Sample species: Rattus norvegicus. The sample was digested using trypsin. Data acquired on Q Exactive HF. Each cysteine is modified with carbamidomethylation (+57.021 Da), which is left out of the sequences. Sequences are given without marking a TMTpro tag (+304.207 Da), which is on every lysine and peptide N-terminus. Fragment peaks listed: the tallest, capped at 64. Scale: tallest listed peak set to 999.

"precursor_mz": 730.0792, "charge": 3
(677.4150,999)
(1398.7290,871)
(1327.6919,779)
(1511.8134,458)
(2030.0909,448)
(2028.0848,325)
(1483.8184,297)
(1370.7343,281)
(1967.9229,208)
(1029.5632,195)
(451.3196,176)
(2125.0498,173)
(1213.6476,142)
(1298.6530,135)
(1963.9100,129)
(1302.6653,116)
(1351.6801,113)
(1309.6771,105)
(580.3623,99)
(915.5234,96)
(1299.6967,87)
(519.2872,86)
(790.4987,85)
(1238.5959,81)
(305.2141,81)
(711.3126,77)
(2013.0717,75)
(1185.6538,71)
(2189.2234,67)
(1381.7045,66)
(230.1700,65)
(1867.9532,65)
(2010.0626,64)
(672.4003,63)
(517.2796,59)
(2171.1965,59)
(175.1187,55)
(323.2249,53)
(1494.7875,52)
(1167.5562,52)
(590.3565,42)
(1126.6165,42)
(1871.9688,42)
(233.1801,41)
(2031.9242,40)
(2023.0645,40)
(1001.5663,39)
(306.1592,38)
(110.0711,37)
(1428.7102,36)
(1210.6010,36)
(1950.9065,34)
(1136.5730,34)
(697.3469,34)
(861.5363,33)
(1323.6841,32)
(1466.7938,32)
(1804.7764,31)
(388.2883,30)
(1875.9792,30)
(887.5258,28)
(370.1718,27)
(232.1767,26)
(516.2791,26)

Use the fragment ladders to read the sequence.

With m/z 730.0792 and charge 3+, the precursor has a neutral mass of 2187.216 Da.

The y ions, taken from the C-terminus, build up from water plus a proton (19.018):
y1 451.3196: +432.3018 = K(+304.21)
y2 580.3623: +129.0427 = E
y3 677.4150: +97.0527 = P
y4 790.4987: +113.0837 = L/I
y5 861.5363: +71.0376 = A
What is left from the last y ion to MH+: 1326.69 = residues left unassigned

For the b series, read from the N-terminus and start from a proton (1.007):
b2 590.3565: +589.3492 = possibly E + R, or V + W, after taking off the terminal +304.21
b? 915.5234: +325.1669 = residues left unassigned
b? 1029.5632: +114.0398 = N
b? 1126.6165: +97.0533 = P
b? 1213.6476: +87.0311 = S
b? 1327.6919: +114.0443 = N
b? 1398.7290: +71.0371 = A
b? 1511.8134: +113.0844 = L/I
MH+ less water exceeds the last b ion by 658.40, corresponding to residues left unassigned

Partial sequence: [589.3492 Da][325.1669 Da]NPSNALPEK. L is written for L/I.

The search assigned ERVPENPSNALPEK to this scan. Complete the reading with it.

589.3492 Da is [TMTpro]-ER, whose residues add up to 589.351.
325.1669 Da is VPE, whose residues add up to 325.164.
Calculated mass 2187.214 Da; observed 2187.216 Da.

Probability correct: 99%
Explained peaks:
* 305.21 = cleaved tag
* 370.17 = internal-PSNA
* 451.32 = y1
* 580.36 = y2
* 590.36 = b2
* 672.40 = b3-NH3
* 677.42 = y3
* 790.50 = y4
* 861.54 = y5
* 887.53 = a5
* 915.52 = b5
* 1001.57 = a6
* 1029.56 = b6
* 1126.62 = b7
* 1185.65 = a8
* 1213.65 = b8
* 1299.70 = a9
* 1309.68 = b9-H2O
* 1327.69 = b9
* 1370.73 = a10
* 1381.70 = b10-NH3
* 1398.73 = b10
* 1483.82 = a11
* 1494.79 = b11-NH3
* 1511.81 = b11